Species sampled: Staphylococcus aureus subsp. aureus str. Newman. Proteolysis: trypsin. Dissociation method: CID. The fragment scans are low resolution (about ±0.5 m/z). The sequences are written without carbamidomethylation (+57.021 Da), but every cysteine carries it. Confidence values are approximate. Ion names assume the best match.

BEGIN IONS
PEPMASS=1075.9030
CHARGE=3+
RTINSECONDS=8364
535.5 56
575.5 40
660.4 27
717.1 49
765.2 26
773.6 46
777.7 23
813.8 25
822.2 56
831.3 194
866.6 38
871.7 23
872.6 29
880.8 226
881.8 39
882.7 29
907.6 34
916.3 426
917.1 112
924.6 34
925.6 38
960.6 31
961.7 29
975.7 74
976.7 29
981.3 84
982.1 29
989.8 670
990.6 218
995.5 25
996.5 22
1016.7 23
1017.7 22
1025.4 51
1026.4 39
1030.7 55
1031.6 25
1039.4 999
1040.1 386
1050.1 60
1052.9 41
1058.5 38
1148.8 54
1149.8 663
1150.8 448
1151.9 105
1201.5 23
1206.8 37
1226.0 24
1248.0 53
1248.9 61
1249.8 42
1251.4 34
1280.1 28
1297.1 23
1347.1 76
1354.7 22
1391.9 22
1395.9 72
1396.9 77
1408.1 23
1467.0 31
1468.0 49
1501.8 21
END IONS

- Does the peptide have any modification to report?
  Yes, report a heavy SILAC label on R5 and a heavy SILAC label on K29.

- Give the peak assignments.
  535.5 is y5 | 831.3 is b14^2 | 880.8 is b15^2 | 916.3 is b16^2 | 924.6 is y8 | 960.6 is b8 | 989.8 is b17^2 | 1039.4 is b18^2 | 1149.8 is y11 | 1150.8 is y11+i | 1248.9 is y12 | 1249.8 is y12+i | 1395.9 is y13 | 1396.9 is y13+i | 1467.0 is y14

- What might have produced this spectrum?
  DTLIR[Label:13C(6)15N(4)]HDVNEDNIDVAFVPGAFEIPLVAK[Label:13C(6)15N(2)]
Chance of being right: 0.99

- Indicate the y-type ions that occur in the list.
  y5, y8, y11, y12, y13 and y14.

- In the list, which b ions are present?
  b8, b14, b15, b16, b17 and b18.